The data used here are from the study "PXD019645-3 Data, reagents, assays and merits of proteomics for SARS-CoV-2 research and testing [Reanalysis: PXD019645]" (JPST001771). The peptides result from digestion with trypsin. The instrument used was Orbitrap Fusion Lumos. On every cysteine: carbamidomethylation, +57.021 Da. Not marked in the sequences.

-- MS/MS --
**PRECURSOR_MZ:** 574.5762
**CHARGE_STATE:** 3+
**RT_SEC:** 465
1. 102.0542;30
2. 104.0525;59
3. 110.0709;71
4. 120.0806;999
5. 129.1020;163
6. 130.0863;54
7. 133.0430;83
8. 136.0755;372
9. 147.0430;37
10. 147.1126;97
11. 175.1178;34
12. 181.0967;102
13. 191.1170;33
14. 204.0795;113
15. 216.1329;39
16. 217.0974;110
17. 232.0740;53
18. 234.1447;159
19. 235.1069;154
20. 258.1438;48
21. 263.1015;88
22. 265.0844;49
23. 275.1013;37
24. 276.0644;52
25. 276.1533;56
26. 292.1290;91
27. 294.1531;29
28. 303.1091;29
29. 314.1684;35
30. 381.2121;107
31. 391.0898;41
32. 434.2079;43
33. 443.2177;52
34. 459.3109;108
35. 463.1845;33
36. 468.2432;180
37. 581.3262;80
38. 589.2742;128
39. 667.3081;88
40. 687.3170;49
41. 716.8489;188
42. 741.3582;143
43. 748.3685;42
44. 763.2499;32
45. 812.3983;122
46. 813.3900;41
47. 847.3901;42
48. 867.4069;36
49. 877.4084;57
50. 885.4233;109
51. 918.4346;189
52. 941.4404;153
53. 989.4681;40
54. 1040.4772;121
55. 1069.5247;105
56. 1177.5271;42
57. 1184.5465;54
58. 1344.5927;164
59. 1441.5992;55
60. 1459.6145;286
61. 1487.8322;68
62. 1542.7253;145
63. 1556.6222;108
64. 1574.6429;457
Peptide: FDDCDKEACLSFSK (0.99)
Mods: only the fixed ones
Error: -0.3 ppm
Stretches of unproven order: none
Annotated peaks: 147.1126 = y1 +K; 234.1447 = y2 +S; 381.2121 = y3 +F; 468.2432 = y4 +S; 581.3262 = y5 +L; 741.3582 = y6 +C; 812.3983 = y7 +A; 941.4404 = y8 +E; 1069.5247 = y9 +K; 1184.5465 = y10 +D; 1344.5927 = y11 +C; 1459.6145 = y12 +D; 1574.6429 = y13 +D; 263.1015 = b2 +FD; 129.1020 = y1-H2O; 130.0863 = y1-NH3; 216.1329 = y2-H2O; 1441.5992 = y12-H2O; 1556.6222 = y13-H2O; 235.1069 = a2; 204.0795 = int. AC-CO; 232.0740 = int. AC; 258.1438 = int. KE; 276.0644 = int. DC; 391.0898 = int. DDC; 102.0542 = imm(E); 120.0806 = imm(F); 133.0430 = imm(C(cam))